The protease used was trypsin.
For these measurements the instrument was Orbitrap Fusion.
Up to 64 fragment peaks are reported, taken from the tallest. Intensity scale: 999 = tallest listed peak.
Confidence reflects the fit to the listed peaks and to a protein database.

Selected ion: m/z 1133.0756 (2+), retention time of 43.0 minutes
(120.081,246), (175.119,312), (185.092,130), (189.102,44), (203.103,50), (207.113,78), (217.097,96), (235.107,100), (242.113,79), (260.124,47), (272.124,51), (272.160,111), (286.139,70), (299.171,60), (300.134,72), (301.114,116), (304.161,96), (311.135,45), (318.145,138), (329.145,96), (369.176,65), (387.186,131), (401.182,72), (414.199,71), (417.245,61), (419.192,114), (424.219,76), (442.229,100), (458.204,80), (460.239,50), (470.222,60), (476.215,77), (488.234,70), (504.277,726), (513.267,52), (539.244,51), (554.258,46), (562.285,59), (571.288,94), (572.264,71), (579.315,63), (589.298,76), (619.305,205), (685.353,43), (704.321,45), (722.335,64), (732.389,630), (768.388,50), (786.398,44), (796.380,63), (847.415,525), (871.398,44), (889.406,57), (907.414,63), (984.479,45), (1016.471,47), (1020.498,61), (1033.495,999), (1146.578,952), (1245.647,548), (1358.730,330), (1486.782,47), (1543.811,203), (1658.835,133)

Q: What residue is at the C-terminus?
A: It is arginine (R).

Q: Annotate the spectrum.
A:
175.119,y1 +R
304.161,y2 +E
417.245,y3 +L
504.277,y4 +S
619.305,y5 +D
732.389,y6 +L
847.415,y7 +D
1033.495,y8 +W
1146.578,y9 +I
1245.647,y10 +V
1358.730,y11 +L
1486.782,y12 +Q
1543.811,y13 +G
1658.835,y14 +D
235.107,b2 +FS
722.335,b7
907.414,b9 +GQ
1020.498,b10 +L
1016.471,y8-17
217.097,b2-18
318.145,b3-18
419.192,b4-18
476.215,b5-18
589.298,b6-18
704.321,b7-18
889.406,b9-18
207.113,a2
185.092,int TT-18
203.103,int TT
242.113,int TTG-18
260.124,int TTG
272.160,int TGL
286.139,int GLD
299.171,int GQL
301.114,int DGQ
387.186,int TGLD
414.199,int LDGQ
120.081,immonium F

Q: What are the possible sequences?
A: FSTTGLDGQLVIWDLDSLER (0.99)

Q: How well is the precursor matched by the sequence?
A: Computed m/z 1133.0735, giving +1.8 ppm error.

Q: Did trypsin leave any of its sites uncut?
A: Zero.